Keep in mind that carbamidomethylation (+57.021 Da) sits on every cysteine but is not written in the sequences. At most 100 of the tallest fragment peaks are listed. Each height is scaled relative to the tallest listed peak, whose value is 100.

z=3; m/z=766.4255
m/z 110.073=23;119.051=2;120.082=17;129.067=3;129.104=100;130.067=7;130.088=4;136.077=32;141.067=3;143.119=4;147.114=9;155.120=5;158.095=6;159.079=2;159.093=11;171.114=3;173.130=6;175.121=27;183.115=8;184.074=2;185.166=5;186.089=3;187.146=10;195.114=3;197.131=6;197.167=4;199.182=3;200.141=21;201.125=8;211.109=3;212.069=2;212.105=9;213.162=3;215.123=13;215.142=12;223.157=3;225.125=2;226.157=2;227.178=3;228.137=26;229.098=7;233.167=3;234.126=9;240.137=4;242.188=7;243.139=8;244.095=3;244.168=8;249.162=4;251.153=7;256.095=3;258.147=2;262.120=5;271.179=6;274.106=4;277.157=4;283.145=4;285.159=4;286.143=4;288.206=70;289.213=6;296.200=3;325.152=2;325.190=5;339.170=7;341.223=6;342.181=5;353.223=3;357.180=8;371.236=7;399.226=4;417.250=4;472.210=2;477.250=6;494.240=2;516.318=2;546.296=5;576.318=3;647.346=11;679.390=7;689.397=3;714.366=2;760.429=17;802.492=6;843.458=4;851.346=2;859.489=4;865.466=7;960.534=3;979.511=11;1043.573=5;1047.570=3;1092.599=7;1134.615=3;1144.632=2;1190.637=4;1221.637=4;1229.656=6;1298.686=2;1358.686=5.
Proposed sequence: IKELNLNIEHLNWYLDLR at M+1 (prob. 0.60); or IKELN[Deamidated]LNIEHLNWYLDLR (prob. 0.15); or IKELNLN[Deamidated]IEHLNWYLDLR (prob. 0.10)
Observed mass: 2296.255 Da (M+1 peak)
What each peak is, assuming the first: Imm-H = 110.073, Imm-Y = 136.077, y1-NH3 = 158.095, Imm-W = 159.093, y1 = 175.121, b2 = 242.188, y2-NH3 = 271.179, y2 = 288.206, y2 isotope = 289.213, internal ELN-H2O = 339.170, internal LNL = 341.223, internal NLN = 342.181, b3-H2O = 353.223, internal ELN = 357.180, b3 = 371.236, internal NIEH = 494.240, y4 = 516.318, y5 = 679.390, parent-NH3 3+ = 760.429, y6 = 865.466, y7 = 979.511, y8 = 1092.599, y9 = 1229.656, y10 = 1358.686

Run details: Organism(s): Borreliella burgdorferi. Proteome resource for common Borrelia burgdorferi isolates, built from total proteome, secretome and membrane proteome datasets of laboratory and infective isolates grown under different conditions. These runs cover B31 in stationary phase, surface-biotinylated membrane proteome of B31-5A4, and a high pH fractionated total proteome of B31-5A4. Conditions of this sample: strain: B31; time: stationary phase; method: Q Exactive.